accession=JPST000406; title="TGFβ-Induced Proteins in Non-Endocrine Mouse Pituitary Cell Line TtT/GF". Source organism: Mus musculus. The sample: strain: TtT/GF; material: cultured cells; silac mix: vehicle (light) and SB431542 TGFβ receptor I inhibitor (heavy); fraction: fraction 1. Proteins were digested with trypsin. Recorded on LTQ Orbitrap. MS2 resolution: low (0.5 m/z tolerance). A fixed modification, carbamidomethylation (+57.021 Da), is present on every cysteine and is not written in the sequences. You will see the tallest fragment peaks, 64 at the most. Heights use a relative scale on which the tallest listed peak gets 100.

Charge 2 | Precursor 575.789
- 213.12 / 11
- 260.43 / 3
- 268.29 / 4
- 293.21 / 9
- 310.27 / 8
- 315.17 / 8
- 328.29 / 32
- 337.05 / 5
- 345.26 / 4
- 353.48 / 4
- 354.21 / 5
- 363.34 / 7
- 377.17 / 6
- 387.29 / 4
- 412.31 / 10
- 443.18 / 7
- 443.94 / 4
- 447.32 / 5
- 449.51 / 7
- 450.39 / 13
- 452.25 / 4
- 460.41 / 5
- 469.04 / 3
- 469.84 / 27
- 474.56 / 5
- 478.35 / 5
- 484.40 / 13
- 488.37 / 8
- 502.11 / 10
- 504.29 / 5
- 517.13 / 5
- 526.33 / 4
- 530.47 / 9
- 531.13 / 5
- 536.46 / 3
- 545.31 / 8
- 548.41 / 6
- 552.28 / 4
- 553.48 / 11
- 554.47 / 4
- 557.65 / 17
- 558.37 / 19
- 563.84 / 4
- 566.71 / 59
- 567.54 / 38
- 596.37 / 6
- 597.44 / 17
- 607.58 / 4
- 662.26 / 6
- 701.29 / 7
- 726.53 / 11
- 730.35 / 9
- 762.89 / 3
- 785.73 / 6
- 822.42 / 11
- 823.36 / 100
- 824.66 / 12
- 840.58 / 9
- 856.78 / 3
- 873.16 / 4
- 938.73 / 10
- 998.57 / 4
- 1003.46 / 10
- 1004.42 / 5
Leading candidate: DPDPEFPTVK[Label:13C(6)]
Confidence: firm, 99%
Alternative assignments: none found
Mods: a heavy SILAC label on K10
Chemical formula: C46[13C]6H77N11O18
Theoretical neutral mass: 1149.5649 Da
Organism: Mus musculus
Annotated peaks: 213.12 b2, 310.27 b3-H2O, 328.29 b3, 412.31 y7^2, 450.39 y4, 469.84 y8^2, 526.33 a5, 566.71 parent-H2O^2, 597.44 y5, 701.29 b6, 726.53 y6, 823.36 y7, 938.73 y8, 998.57 b9